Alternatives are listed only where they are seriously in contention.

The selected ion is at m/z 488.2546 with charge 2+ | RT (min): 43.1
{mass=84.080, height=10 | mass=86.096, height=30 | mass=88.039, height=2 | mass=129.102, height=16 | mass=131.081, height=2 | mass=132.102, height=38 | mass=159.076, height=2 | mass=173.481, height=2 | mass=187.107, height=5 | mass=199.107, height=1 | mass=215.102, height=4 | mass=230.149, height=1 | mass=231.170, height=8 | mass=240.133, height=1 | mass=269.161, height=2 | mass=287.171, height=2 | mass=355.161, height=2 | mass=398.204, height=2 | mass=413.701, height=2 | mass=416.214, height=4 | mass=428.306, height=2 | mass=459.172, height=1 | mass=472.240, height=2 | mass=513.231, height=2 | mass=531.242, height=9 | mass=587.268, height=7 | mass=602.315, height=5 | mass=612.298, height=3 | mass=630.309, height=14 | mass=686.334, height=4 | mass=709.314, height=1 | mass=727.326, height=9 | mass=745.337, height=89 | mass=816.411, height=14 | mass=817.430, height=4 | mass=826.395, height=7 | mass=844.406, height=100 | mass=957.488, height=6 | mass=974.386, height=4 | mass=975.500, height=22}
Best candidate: GTKEDVDVL
Certainty: almost certain, 99%
PTMs: none | Molecular formula: C41H70N10O17 | Error: +2.7 ppm | Intensity explained: 90% | Bonds covered: 7 of 8 | From protein: Replication termination factor 2 (RTF2, Q9BY42) | Protein positions: 174-182 | Organism: Homo sapiens | Observed mass: 974.495 Da | Residues whose order the peaks leave open: G1-T2
Annotated peaks: 84.080 K-17 immonium | 86.096 L/I immonium | 88.039 D immonium | 131.081 a2 | 132.102 y1 | 159.076 b2 | 187.107 internal DV-28 | 215.102 internal DV | 230.149 internal TK | 231.170 y2 | 269.161 b3-18 | 287.171 b3 | 398.204 b4-18 | 413.701 b8-18(2+) | 416.214 b4 | 459.172 internal EDVD | 472.240 internal KEDV | 513.231 b5-18 | 531.242 b5 | 602.315 a6 | 612.298 b6-18 | 630.309 b6 | 727.326 b7-18 | 745.337 b7 | 816.411 a8 | 817.430 y7 | 826.395 b8-18 | 844.406 b8 | 975.500 p

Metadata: Organism of origin: Homo sapiens. Recorded for this sample: run type: fraction series; strain: SK-N-MC expressing HLA-A*02:01; material: cells; health: Ewing sarcoma; treatment: untreated; extract: HLA class I peptides (bb7.2 immunoprecipitation); fraction: 6. Peptides analyzed as is, no protease digest. The mass spectrometer used for acquisition was Orbitrap Fusion.